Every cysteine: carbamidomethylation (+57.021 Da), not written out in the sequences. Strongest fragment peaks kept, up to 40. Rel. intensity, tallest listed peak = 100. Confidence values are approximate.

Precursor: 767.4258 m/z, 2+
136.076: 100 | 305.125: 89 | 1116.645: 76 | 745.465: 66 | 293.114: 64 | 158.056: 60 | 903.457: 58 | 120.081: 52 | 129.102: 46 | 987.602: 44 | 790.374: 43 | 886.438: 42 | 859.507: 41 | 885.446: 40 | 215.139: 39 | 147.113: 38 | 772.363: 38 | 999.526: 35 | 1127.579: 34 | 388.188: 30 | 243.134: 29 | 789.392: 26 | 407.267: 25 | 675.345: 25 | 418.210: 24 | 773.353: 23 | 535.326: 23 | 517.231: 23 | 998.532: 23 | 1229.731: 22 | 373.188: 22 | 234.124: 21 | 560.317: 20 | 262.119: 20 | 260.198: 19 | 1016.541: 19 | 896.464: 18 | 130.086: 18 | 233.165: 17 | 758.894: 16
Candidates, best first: {"[Acetyl]-N[Deamidated]FIEKNPIQFLK": "90%"}
Modified residues: acetylation on the N-terminus and deamidation on N1; Formula: C73H112N16O20; Calculated mass: 1532.8239 Da; Share of listed intensity explained: 44%; Cleavages seen: 10 of 11; Measured neutral mass: 1532.837 Da; Order not fixed by the main ion series: N1-F2
Annotated peaks: y9 at 1116.65, y6 at 745.47, immonium F at 120.08, y1-H2O at 129.10, y8 at 987.60, b7 at 886.44, y7 at 859.51, int(IE-CO) at 215.14, y1 at 147.11, b8 at 999.53, b9 at 1127.58, int(IE) at 243.13, y3 at 407.27, y4 at 535.33, y10 at 1229.73, y2 at 260.20, y1-NH3 at 130.09

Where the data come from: The sample under study is from Borreliella burgdorferi. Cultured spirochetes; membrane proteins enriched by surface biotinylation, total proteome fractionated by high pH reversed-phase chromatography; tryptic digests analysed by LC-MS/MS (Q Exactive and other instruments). Recorded for this sample: run type: fraction series; strain: B31-5A4; extract: total proteome, high pH reversed-phase fractionation; fraction: fraction 12.